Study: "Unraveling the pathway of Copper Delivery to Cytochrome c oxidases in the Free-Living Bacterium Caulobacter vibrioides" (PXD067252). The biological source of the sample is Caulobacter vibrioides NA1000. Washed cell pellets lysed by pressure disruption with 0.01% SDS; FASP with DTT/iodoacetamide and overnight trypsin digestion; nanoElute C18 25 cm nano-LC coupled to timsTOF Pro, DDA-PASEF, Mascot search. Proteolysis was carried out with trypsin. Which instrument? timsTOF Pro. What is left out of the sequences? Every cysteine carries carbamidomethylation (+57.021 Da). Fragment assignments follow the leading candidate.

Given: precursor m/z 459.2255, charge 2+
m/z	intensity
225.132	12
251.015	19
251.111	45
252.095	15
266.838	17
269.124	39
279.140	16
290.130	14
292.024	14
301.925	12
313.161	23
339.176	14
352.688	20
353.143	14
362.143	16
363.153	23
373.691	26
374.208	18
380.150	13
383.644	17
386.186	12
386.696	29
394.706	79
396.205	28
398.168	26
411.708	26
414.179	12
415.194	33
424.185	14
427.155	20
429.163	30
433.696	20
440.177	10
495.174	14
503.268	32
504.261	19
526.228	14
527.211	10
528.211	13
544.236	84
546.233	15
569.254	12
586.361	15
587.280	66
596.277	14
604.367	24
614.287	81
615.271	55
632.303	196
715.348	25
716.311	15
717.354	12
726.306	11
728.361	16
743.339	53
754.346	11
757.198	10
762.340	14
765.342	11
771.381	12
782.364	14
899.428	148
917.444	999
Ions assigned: 374.208 [y3 +AQR]; 632.303 [y5 +EE]; 394.706 [y6++ +R]; 415.194 [b3 +ERE]; 544.236 [b4 +E]; 615.271 [b5 +A]; 743.339 [b6 +Q]; 614.287 [y5-H2O]; 771.381 [y6-NH3]; 386.186 [y6-NH3++]; 269.124 [b2-NH3]; 398.168 [b3-NH3]; 526.228 [b4-H2O]; 527.211 [b4-NH3]; 726.306 [b6-NH3]; 587.280 [a5]; 917.444 [prec]
Proposed peptide: EREEAQR
Assignment confidence: high, 99%
Other contenders: none close
Calculated mass: 916.4363 Da
Matched intensity: 65%
Cleavages seen: 6 of 6
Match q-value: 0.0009
Source protein: Methyl-accepting chemotaxis protein (CCNA_02940, A0A0H3CDH7)
Location: 216-222
Species: Caulobacter vibrioides